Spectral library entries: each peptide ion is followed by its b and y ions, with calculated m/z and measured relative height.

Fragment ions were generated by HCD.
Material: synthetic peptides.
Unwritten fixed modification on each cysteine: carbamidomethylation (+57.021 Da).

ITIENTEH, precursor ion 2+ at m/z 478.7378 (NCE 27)
BEGIN PEAKS
156.077:0.390 [y1]
215.139:0.470 [b2]
285.119:0.070 [y2]
371.672:0.130 [y6(2+)]
386.167:0.070 [y3]
422.196:0.050 [y7(2+)]
457.266:0.010 [b4]
500.210:0.240 [y4]
629.253:0.550 [y5]
742.337:1.000 [y6]
843.384:0.690 [y7]
END PEAKS

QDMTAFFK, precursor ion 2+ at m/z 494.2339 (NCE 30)
BEGIN PEAKS
147.113:0.670 [y1]
244.093:0.190 [b2]
294.181:0.910 [y2]
307.171:0.020 [y5(2+)]
372.691:0.040 [y6(2+)]
375.133:0.030 [b3]
441.250:0.620 [y3]
512.287:0.780 [y4]
547.218:0.010 [b5]
613.334:1.000 [y5]
744.375:0.460 [y6]
841.355:0.040 [b7]
859.402:0.270 [y7]
END PEAKS

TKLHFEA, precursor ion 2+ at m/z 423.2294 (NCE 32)
BEGIN PEAKS
219.098:0.147 [y2]
230.150:0.347 [b2]
240.650:0.107 [b4(2+)]
314.184:0.227 [b5(2+)]
343.234:0.200 [b3]
366.166:0.213 [y3]
372.706:0.147 [y6(2+)]
378.706:0.320 [b6(2+)]
480.293:1.000 [b4]
503.225:0.533 [y4]
616.309:0.586 [y5]
627.361:0.333 [b5]
744.404:0.280 [y6]
756.404:0.080 [b6]
END PEAKS